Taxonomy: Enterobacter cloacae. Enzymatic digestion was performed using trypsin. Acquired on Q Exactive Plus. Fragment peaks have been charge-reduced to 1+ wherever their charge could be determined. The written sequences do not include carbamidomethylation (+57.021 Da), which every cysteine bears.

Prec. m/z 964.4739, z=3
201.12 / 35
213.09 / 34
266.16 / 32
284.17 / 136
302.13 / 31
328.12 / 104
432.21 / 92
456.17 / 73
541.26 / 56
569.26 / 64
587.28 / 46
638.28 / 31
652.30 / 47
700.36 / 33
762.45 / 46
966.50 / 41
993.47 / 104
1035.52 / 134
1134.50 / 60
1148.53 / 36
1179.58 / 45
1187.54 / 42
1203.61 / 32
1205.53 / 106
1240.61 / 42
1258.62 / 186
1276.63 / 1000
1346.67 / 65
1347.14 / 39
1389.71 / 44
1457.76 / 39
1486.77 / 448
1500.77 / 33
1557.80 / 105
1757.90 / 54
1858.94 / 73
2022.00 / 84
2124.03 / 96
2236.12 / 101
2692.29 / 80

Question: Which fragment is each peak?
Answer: 284.17 y2, 587.28 y5, 700.36 y6, 1035.52 y9, 1179.58 y11, 1276.63 y12, 1389.71 y13, 1486.77 y14, 1557.80 y15, 1757.90 y17, 1858.94 y18, 2022.00 y19, 2236.12 y21, 201.12 b2, 266.16 y2-H2O, 569.26 y5-H2O, 1258.62 y12-H2O, 638.28 b7-H2O, 213.09 internal PD, 302.13 internal TAE, 328.12 internal PDD, 456.17 internal PDDGA

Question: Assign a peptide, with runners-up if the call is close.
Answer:
#1 ISPDDGALTYTAEAPLPGSPTHISTDHK	0.99

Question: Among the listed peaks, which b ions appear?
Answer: b2.

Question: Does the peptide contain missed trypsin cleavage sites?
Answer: No missed cleavages.